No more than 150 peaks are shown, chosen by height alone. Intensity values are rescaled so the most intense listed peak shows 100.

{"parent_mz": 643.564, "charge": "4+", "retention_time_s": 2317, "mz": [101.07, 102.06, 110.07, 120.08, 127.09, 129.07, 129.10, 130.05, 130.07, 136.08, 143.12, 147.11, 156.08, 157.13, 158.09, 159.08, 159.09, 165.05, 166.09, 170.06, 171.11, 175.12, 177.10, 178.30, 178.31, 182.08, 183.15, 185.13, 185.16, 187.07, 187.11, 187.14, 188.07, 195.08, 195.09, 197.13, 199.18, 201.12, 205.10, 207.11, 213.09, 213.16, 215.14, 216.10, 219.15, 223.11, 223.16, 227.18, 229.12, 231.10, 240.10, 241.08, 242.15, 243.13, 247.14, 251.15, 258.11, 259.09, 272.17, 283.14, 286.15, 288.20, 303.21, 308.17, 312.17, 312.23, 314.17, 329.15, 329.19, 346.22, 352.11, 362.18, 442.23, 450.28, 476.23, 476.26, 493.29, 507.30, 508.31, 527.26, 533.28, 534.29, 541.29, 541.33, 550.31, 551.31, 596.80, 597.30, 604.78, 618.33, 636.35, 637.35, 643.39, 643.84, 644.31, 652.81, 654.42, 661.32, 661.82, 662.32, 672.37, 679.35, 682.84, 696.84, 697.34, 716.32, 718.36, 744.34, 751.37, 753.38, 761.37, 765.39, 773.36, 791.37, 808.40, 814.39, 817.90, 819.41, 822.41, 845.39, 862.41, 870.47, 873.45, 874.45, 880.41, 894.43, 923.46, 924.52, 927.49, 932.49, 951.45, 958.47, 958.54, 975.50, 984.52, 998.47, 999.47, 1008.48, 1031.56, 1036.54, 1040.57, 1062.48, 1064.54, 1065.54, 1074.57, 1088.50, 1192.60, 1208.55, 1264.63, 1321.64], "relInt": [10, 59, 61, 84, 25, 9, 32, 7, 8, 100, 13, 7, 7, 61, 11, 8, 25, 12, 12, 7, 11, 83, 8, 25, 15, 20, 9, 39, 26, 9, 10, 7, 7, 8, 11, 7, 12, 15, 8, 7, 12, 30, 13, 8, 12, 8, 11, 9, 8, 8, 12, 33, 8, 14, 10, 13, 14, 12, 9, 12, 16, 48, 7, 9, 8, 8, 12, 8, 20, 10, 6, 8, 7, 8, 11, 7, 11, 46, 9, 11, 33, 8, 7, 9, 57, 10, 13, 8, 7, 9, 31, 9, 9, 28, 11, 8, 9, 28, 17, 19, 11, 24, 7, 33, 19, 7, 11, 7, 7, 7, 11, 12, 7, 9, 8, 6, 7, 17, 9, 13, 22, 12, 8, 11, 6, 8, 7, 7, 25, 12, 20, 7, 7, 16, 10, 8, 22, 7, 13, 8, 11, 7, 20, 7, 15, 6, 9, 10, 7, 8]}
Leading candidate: ALEQEKDHLQEALEEEEGFK[Carbamyl]R 0.90
Molecular formula: C109H171N31O41
Share of listed intensity explained: 38%
Backbone bonds with an ion: 17 of 20
Protein match: Myosin motor domain-containing protein (O3P69_018921, A0AAW0SHC1)
Position in protein: 1000-1020
Organism: Scylla paramamosain
Order not shown by the fragments: A1-L2, E5-D7
Peak labels: Imm-F (120.08), y1 (175.12), a2 (157.13), Imm-H (110.07), Imm-E (102.06), y4 (550.31), b2 (185.13), b12²⁺ (696.84), y4-NH3 (533.28), b11²⁺ (661.32), y5 (679.35), y2-NH3 (329.19), b9 (1064.54), b8 (951.45), b12²⁺ isotope (697.34), b11²⁺ 2nd isotope (662.32), b11²⁺ isotope (661.82), b10²⁺ (596.80), b3 (314.17), b8²⁺ (476.23), y1-NH3 (158.09), y3 (493.29), y4 isotope (551.31), y2 (346.22), Imm-Q (101.07), y6-NH3 (791.37), b10 (1192.60), b11-NH3²⁺ (652.81), internal QEA (329.15), b10²⁺ isotope (597.30), a9 (1036.54), y6 (808.40), b11 (1321.64), y4-NH3 isotope (534.29), a8 (923.46), b14²⁺ (817.90), b13²⁺ (753.38), b9 isotope (1065.54), b4 (442.23), y3-NH3 (476.26), b7 (814.39)

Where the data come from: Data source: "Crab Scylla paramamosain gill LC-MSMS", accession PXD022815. Species of origin: Scylla paramamosain. Proteins were cut into peptides with trypsin. Instrument: Orbitrap Fusion Lumos, HCD.